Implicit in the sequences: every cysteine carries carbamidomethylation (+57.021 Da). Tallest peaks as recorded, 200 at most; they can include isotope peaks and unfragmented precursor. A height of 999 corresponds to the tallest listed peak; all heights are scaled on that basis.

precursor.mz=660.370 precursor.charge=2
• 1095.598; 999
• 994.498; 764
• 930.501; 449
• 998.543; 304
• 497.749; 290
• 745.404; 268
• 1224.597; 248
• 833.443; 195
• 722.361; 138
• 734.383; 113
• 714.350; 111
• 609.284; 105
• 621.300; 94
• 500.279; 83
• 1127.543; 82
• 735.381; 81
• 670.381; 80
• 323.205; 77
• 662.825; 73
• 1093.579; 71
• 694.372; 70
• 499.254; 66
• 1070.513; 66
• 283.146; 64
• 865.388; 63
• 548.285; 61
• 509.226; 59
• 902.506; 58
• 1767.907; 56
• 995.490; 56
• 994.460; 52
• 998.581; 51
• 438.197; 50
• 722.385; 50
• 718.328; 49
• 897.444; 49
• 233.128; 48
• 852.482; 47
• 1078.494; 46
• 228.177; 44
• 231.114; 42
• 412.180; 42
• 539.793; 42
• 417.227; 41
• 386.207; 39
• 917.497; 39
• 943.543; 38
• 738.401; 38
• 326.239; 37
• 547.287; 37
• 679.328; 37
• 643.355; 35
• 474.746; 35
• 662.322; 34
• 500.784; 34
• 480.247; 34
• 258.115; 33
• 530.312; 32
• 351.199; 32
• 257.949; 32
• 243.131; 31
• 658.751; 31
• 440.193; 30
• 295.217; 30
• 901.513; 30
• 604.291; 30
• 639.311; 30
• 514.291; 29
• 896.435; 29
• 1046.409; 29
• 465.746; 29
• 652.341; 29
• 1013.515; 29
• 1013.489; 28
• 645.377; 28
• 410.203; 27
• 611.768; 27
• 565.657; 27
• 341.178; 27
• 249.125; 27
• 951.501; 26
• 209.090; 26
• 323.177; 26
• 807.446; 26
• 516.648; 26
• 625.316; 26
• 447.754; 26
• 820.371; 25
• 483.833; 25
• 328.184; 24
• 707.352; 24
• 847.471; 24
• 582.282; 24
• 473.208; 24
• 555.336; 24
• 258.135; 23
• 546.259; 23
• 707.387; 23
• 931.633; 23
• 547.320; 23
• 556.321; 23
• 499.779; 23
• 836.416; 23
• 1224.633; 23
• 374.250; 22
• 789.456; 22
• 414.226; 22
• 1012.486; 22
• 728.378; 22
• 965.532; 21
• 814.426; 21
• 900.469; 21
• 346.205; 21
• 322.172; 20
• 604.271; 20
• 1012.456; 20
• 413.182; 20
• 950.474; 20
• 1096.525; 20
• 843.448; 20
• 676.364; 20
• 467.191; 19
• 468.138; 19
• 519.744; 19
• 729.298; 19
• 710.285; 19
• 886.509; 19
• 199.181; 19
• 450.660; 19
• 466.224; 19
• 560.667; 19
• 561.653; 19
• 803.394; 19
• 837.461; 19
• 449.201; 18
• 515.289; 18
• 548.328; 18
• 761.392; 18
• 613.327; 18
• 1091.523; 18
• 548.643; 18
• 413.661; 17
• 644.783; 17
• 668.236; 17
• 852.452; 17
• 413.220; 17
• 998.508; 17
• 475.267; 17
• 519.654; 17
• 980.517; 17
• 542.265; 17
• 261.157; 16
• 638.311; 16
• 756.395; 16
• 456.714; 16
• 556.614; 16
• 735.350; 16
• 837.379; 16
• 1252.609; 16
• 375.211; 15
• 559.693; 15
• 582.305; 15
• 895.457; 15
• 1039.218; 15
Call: LLVPYLM(ox)EAVR
Probability correct: 99%
Formula: C61H102N14O16S | Theoretical neutral mass: 1318.7319 Da | Matched intensity: 26% | Bond coverage: 5 of 10 | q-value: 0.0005 | Measured neutral mass: 1318.725 Da | Stretches of unproven order: M7-R11
Interpreted peaks: y5 (621.30), y6 (734.38), y7 (897.44), y8 (994.50), y8(2+) (497.75), y9(2+) (547.29), b3 (326.24), y5-NH3 (604.27), y6-CH4SO (670.38), y7-CH4SO (833.44), y8-CH4SO (930.50), y9-CH4SO(2+) (515.29), a2 (199.18), y6 iso1 (735.38)

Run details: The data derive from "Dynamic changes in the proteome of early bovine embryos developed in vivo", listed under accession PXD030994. Organism: Bos taurus. The study follows proteome changes across preimplantation development of bovine embryos produced in vivo in superovulated, inseminated donor cows. Pools of embryos at successive stages (8-12 cell, morula, compact morula, blastocyst in these runs) were compared by label-free spectral counting, with pairwise comparisons between consecutive stages. Conditions of this sample: strain: Holstein (donor dams); material: pooled embryos; setting: developed in vivo; time: 8-12 cell stage. Digestion protease: trypsin. Source instrument: timsTOF Pro.